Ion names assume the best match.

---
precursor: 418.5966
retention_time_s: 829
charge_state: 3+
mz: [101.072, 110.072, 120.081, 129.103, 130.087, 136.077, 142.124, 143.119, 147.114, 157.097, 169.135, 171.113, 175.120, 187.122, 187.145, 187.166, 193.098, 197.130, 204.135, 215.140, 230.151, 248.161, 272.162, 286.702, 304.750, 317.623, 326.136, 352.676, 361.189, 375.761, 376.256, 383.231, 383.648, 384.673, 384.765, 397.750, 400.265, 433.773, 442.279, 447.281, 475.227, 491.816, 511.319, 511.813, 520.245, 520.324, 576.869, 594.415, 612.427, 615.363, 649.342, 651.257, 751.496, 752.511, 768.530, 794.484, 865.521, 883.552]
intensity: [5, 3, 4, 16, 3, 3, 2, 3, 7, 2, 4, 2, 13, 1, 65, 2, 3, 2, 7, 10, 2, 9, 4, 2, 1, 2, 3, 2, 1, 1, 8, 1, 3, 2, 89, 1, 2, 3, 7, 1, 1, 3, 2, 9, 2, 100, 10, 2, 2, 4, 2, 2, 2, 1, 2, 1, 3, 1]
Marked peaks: 175.120 y_1; 286.702 y_4²⁺; 768.530 y_6; 384.765 y_6²⁺; 883.552 y_7; 442.279 y_7²⁺; 491.816 y_8²⁺; 520.324 y_9²⁺; 576.869 y_10²⁺; 215.140 b_2; 272.162 b_3; 751.496 y_6-NH3; 376.256 y_6-NH3²⁺; 511.319 y_9-H2O²⁺; 511.813 y_9-NH3²⁺; 197.130 b_2-H2O; 187.145 a_2; 129.103 int GV-CO; 143.119 int LG-CO; 157.097 int GV; 171.113 int LG; 594.415 int PVKLR
Proposed peptides:
1. TLGVDPVKLRR - confident, 99%
Calculated mass: 1252.7616 Da
Precursor mass error: +5.1 ppm
Share of listed intensity explained: 78%
Backbone bonds with an ion: 7 of 10
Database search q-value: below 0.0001
Protein: DegT/DnrJ/EryC1/StrS aminotransferase family (DEACI_2050, A0A8S0W5I8)
Position in protein: 137-147
Taxon: Acididesulfobacillus acetoxydans

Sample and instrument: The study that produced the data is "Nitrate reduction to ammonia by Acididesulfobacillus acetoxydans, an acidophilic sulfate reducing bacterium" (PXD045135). Sample origin: Acididesulfobacillus acetoxydans. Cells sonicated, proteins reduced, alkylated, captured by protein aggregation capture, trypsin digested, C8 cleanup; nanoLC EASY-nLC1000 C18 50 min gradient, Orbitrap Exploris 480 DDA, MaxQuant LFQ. For digestion, trypsin was used. Recorded with HCD fragmentation (instrument: Orbitrap Exploris 480).